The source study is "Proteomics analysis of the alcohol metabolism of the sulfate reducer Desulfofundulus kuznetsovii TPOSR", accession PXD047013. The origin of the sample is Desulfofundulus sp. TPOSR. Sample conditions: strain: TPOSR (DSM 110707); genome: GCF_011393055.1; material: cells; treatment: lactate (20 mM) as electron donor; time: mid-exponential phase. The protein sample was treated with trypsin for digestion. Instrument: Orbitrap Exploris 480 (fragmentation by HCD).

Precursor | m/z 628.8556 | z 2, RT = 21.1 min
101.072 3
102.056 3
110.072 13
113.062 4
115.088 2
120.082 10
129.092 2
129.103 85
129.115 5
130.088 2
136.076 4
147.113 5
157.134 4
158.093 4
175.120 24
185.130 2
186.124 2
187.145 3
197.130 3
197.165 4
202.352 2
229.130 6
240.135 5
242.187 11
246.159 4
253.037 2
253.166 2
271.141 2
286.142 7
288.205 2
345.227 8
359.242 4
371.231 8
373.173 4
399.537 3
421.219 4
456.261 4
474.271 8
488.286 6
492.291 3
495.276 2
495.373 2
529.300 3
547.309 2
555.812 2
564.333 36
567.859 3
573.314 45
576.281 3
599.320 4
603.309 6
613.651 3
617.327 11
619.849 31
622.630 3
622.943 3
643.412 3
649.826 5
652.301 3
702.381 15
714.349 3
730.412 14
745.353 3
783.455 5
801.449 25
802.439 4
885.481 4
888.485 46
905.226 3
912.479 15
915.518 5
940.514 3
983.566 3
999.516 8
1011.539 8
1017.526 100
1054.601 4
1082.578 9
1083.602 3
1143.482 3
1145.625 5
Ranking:
1. EGLRVVEEVAR (very strong, 99%)
Modified residues: none; Chemical formula: C53H93N17O18; Theoretical neutral mass: 1255.6884 Da; Precursor mass error: +6.5 ppm; Intensity explained: 30%; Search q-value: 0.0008; Order not fixed by the main ion series: G2-R4
Interpreted peaks: 175.120 -> y1, 246.159 -> y2, 345.227 -> y3, 474.271 -> y4, 603.309 -> y5, 702.381 -> y6, 801.449 -> y7, 564.333 -> y10 2+, 456.261 -> b4, 912.479 -> b8, 1011.539 -> b9, 1082.578 -> b10, 158.093 -> y1-NH3, 229.130 -> y2-NH3, 940.514 -> y8-NH3, 555.812 -> y10-NH3 2+, 102.056 -> a1, 1054.601 -> a10, 619.849 -> p-H2O 2+, 129.115 -> imm R